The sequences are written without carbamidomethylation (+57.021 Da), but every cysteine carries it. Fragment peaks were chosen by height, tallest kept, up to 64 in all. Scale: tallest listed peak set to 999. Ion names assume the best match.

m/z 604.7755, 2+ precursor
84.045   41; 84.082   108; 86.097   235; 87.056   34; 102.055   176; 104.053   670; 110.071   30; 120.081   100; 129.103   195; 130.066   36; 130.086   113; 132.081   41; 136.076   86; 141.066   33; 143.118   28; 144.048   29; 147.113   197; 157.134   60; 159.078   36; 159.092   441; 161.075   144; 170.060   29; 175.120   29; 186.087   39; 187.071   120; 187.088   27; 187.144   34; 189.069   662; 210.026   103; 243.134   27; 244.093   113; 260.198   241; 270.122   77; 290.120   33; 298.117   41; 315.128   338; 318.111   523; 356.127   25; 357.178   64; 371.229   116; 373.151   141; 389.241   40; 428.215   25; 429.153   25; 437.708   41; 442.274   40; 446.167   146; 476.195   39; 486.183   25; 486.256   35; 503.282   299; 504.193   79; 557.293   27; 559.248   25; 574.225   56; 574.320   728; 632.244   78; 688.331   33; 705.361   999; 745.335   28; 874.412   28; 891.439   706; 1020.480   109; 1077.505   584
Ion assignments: 147.113 = y1 | 260.198 = y2 | 389.241 = y3 | 503.282 = y4 | 574.320 = y5 | 705.361 = y6 | 891.439 = y7 | 1020.480 = y8 | 1077.505 = y9 | 189.069 = b2 | 318.111 = b3 | 504.193 = b4 | 129.103 = y1-H2O | 130.086 = y1-NH3 | 371.229 = y3-H2O | 486.256 = y4-NH3 | 557.293 = y5-NH3 | 688.331 = y6-NH3 | 874.412 = y7-NH3 | 437.708 = y7-NH3 2+ | 486.183 = b4-H2O | 161.075 = a2 | 290.120 = a3 | 476.195 = a4 | 159.078 = int GE-CO | 186.087 = int AN | 187.071 = int GE | 243.134 = int EL | 244.093 = int NE | 315.128 = int ANE | 357.178 = int NEL | 373.151 = int GEW | 428.215 = int ANEL | 84.045 = imm E-H2O | 84.082 = imm K-NH3 | 86.097 = imm L/I | 87.056 = imm N | 102.055 = imm E | 104.053 = imm M | 159.092 = imm W
Match: MGEWMANELK, probability 0.99
Modified residues: none
Molecular formula: C52H81N13O16S2
Calculated mass: 1207.5366 Da
Precursor mass error: -0.1 ppm
Bond coverage: 9 of 9
From protein: Peptidase M20 dimerisation domain-containing protein (BJF96_g7025, A0A2J8DQE1)
Location: 45-54
Protein's organism: Verticillium dahliae
Neutral mass: 1207.536 Da
Residues whose order the peaks leave open: none

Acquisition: The specimen is from Verticillium dahliae JR2. Proteins were proteolysed with trypsin. The mass spectrometer was Q Exactive HF. These are deconvoluted peaks, so an ion of higher charge, the precursor included, can appear at its 1+ m/z.